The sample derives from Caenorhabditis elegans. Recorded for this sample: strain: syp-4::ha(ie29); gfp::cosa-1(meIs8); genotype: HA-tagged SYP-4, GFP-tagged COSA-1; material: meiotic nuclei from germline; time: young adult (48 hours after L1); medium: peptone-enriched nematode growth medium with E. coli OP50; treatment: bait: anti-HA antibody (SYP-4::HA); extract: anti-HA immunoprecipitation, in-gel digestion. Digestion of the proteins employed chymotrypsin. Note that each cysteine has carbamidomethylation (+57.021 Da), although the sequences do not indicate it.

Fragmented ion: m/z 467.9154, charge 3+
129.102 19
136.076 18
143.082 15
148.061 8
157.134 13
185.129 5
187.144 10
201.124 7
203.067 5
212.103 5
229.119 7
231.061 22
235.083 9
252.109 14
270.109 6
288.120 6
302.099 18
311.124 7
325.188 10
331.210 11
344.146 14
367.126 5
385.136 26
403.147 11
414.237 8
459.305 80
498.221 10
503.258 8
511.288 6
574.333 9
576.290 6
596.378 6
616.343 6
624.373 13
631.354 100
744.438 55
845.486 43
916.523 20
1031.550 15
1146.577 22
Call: AAIDDATIGDVRGK (very strong, 99%)
Modifications: none; Elemental formula: C58H100N18O22; Error: -1.1 ppm; Intensity explained: 74%; Bonds covered: 9 of 13; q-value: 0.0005; Source protein: Alanine--glyoxylate aminotransferase 2, mitochondrial (CELE_T09B4.8, O02158); Location: 358-371; Taxon: Caenorhabditis elegans; Neutral mass: 1400.724 Da
Annotation: 631.354 [y(6)+], 459.305 [y(4)+], 744.438 [y(7)+], 845.486 [y(8)+], 231.061 [DD internal], 1146.577 [y(11)+], 916.523 [y(9)+], 129.102 [y(1)-H2O+], 302.099 [DDA internal], 1031.550 [y(10)+], 143.082 [b(2)+], 344.146 [IDD internal], 157.134 [AI-CO internal], 403.147 [DDAT internal], 574.333 [y(5)+], 414.237 [y(8)-H2O++], 229.119 [ID internal], 201.124 [ID-CO internal], 270.109 [DAT-H2O internal], 288.120 [DAT internal], 203.067 [DD-CO internal], 185.129 [AI internal]